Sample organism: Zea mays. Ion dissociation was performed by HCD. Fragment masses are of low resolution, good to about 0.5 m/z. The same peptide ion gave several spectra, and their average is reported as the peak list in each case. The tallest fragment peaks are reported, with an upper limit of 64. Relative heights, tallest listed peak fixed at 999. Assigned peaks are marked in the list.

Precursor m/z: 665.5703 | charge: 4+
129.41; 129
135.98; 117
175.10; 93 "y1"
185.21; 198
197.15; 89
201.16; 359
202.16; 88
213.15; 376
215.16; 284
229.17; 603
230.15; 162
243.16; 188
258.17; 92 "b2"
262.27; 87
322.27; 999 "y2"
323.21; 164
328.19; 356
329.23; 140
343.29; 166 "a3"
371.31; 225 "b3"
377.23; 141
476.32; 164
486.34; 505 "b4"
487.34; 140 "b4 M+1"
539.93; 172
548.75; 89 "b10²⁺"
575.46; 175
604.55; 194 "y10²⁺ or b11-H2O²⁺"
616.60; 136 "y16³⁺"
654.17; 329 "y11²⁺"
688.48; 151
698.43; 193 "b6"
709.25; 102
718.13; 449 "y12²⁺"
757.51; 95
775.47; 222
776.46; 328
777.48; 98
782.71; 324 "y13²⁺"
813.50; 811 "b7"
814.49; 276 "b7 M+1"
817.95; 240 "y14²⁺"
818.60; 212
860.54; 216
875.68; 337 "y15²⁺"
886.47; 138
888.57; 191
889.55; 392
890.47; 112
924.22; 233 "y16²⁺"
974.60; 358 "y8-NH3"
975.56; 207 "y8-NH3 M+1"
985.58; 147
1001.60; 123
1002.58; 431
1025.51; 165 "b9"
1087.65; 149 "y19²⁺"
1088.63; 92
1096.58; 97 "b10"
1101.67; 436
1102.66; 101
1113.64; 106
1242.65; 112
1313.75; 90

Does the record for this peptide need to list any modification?
Modifications to report: none.

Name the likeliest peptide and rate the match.
TRIDPDDPDAEQVESVRGEIDFR
Probability: 99%

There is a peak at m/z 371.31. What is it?
Peak at m/z 371.31, assigned b3: the first 3 residues (TRI), charge 1+.

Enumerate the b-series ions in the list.
b2, b3, b4, b6, b7, b9 and b10.

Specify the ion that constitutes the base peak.
The annotation at m/z 322.27 is y2, which stands for the last 2 residues (FR), charge 1+.